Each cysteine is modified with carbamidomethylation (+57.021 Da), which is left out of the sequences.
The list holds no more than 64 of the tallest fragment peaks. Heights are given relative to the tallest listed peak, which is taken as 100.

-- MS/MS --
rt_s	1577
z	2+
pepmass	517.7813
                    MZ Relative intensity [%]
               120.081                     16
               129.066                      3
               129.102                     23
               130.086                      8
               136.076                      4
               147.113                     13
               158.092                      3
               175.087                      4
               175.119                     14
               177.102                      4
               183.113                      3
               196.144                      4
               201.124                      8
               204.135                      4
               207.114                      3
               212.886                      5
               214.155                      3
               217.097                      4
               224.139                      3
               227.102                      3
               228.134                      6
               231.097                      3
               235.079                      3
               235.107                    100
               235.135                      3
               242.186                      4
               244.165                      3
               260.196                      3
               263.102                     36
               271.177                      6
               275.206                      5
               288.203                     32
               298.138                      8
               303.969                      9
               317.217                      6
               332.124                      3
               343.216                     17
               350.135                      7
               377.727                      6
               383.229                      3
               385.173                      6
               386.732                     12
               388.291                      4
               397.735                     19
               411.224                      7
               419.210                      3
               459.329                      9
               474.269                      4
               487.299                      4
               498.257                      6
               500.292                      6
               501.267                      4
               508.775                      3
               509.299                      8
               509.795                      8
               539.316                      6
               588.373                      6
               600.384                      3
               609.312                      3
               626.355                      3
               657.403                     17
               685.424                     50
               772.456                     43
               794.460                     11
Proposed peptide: DFSPEALKK
Probability: 0.99
Chemical formula: C47H75N11O15
Precursor error: +3.5 ppm
Intensity explained: 62%
Cleavages seen: 7 of 8
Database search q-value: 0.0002
Protein: Eukaryotic translation initiation factor 3 subunit H (EIF3H, O15372)
Protein positions: 181-189
Precursor neutral mass: 1033.548 Da
Order not fixed by the main ion series: D1-F2
Ion assignments: 147.113 -> y1, 275.206 -> y2, 388.291 -> y3, 459.329 -> y4, 588.373 -> y5, 685.424 -> y6, 343.216 -> y6++, 772.456 -> y7, 386.732 -> y7++, 263.102 -> b2, 350.135 -> b3, 129.102 -> y1-H2O, 130.086 -> y1-NH3, 377.727 -> y7-H2O++, 332.124 -> b3-H2O, 235.107 -> a2, 508.775 -> p-H2O++, 227.102 -> internal PE, 242.186 -> internal LK, 298.138 -> internal PEA, 385.173 -> internal SPEA, 411.224 -> internal PEAL, 539.316 -> internal PEALK, 120.081 -> immonium F
Likely also present: QLHGLLQAR, charge 2, m/z 518.31; its peaks: 175.119 -> y1, 487.299 -> y4, 600.384 -> y5, 657.403 -> y6, 794.460 -> y7

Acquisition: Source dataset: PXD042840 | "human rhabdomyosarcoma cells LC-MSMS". Sampled organism(s): Homo sapiens. The sample: run type: blank. Protein digestion was performed with trypsin. Which instrument and fragmentation? Q Exactive HF and HCD.